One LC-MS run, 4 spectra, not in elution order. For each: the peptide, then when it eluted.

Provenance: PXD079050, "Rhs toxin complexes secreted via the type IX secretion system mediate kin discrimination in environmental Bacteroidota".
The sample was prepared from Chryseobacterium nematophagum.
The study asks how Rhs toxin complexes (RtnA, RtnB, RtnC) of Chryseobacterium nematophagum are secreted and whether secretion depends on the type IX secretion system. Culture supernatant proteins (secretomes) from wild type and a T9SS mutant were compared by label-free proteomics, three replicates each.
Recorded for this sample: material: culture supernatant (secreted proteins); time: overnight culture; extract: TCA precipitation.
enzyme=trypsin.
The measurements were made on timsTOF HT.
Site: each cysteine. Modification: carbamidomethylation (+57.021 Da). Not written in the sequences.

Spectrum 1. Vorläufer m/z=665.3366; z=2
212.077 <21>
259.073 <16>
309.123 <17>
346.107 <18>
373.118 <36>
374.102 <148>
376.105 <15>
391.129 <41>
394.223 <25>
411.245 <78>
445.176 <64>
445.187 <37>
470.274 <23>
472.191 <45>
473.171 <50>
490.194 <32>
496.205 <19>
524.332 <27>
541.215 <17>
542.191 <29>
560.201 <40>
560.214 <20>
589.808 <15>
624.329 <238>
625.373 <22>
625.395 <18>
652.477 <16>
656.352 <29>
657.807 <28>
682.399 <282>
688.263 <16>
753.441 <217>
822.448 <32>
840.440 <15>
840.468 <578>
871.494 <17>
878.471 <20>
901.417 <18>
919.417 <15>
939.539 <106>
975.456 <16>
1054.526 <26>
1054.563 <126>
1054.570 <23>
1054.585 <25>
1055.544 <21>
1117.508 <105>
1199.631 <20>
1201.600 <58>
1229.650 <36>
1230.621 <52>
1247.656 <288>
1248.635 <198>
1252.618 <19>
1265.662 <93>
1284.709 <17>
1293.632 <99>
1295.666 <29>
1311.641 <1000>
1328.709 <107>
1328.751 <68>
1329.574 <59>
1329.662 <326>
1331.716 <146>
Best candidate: QM(ox)DVSAGTIHVR - 99%
Labelled peaks: {"411.25": "y3 +HVR", "524.33": "y4 +I", "625.37": "y5 +T", "682.40": "y6 +G", "753.44": "y7 +A", "840.47": "y8 +S", "939.54": "y9 +V", "470.27": "y9(2+)", "1054.56": "y10 +D", "1201.60": "y11 +M(ox)", "391.13": "b3 +QM(ox)D", "490.19": "b4 +V", "919.42": "b9", "394.22": "y3-NH3", "822.45": "y8-H2O", "259.07": "b2-NH3", "373.12": "b3-H2O", "374.10": "b3-NH3", "472.19": "b4-H2O", "473.17": "b4-NH3", "560.20": "b5-NH3", "688.26": "b7-NH3", "901.42": "b9-H2O", "1329.66": "precursor"}
Eluted at 23.7 min

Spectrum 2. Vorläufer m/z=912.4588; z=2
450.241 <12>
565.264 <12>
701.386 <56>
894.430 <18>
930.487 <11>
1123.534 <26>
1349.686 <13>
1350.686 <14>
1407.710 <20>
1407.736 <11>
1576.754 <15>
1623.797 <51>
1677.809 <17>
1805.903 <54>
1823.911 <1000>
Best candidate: SLSEGKVTQSEIDMATK - 99%
Labelled peaks: {"450.24": "y4", "565.26": "y5 +D", "894.43": "y8 +SEI", "1123.53": "y10 +TQ", "1350.69": "y12 +KV", "1407.71": "y13 +G", "1623.80": "y15 +SE", "701.39": "b7", "930.49": "b9 +TQ", "1576.75": "b15", "1677.81": "b16 +T", "1823.91": "precursor"}
Eluted at 29.1 min

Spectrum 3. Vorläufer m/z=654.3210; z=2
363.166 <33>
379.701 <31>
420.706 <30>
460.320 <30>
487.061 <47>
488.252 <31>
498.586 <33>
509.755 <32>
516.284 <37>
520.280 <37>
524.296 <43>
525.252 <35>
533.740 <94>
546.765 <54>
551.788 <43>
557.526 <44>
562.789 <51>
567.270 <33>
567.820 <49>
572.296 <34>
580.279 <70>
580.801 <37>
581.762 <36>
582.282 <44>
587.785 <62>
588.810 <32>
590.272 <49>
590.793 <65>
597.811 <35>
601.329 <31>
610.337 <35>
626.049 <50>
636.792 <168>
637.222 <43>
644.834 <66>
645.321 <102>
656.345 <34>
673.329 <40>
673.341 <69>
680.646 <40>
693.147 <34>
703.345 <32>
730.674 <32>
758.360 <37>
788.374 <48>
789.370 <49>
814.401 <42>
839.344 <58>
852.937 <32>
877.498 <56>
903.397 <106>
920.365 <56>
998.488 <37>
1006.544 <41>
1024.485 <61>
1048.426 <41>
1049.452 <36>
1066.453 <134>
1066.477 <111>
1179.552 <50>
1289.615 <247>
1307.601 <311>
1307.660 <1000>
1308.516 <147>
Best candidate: KIYDDFNQHK - 99%
Labelled peaks: {"673.34": "y5", "788.37": "y6 +D", "903.40": "y7 +D", "1066.45": "y8 +Y", "533.74": "y8(2+)", "1179.55": "y9 +I", "590.27": "y9(2+)", "520.28": "b4", "1024.49": "b8", "1049.45": "y8-NH3", "581.76": "y9-NH3(2+)", "645.32": "precursor-H2O(2+)"}
Eluted at 21.1 min

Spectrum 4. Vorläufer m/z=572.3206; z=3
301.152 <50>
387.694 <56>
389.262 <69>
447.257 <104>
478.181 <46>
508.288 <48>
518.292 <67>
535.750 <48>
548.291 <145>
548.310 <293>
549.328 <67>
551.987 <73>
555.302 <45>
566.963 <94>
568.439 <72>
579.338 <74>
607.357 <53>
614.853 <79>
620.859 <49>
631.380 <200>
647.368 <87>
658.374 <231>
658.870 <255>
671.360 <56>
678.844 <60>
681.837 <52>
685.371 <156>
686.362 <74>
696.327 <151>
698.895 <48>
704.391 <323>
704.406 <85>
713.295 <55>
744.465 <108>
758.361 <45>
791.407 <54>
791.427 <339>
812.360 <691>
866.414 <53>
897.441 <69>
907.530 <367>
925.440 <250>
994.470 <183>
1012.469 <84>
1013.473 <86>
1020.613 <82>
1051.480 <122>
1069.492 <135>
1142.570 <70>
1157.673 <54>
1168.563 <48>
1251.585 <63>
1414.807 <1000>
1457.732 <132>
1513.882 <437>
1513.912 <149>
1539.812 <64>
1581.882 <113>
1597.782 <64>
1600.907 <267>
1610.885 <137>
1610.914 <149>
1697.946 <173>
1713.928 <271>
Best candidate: NSVVSAHIYLLEGGKK - 99%
Labelled peaks: {"518.29": "y5", "631.38": "y6 +L", "744.47": "y7 +L", "907.53": "y8 +Y", "1020.61": "y9 +I", "1157.67": "y10 +H", "579.34": "y10(2+)", "614.85": "y11(2+) +A", "658.37": "y12(2+) +S", "1414.81": "y13 +V", "1513.88": "y14 +V", "1600.91": "y15 +S", "301.15": "b3 +NSV", "791.41": "b8-NH3", "658.87": "y12(2+)+i"}
Eluted at 33.6 min